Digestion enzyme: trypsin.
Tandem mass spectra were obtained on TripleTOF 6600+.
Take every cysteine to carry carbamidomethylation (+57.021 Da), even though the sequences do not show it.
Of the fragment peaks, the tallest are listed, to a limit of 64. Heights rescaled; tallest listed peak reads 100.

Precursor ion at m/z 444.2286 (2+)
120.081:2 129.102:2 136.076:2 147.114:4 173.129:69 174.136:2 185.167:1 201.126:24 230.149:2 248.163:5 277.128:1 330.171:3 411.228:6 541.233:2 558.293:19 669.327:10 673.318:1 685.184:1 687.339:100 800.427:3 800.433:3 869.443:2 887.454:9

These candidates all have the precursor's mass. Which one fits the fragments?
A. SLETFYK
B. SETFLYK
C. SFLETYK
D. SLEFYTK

Answer D: SLEFYTK.

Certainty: 99%
Assigned peaks: imm. F 120.081; y1-H2O 129.102; imm. Y 136.076; y1 147.114; a2 173.129; b2 201.126; y2-H2O 230.149; y2 248.163; b3 330.171; y3 411.228; int(EFYT) 541.233; y4 558.293; y5-H2O 669.327; y5 687.339; y6 800.427; p 887.454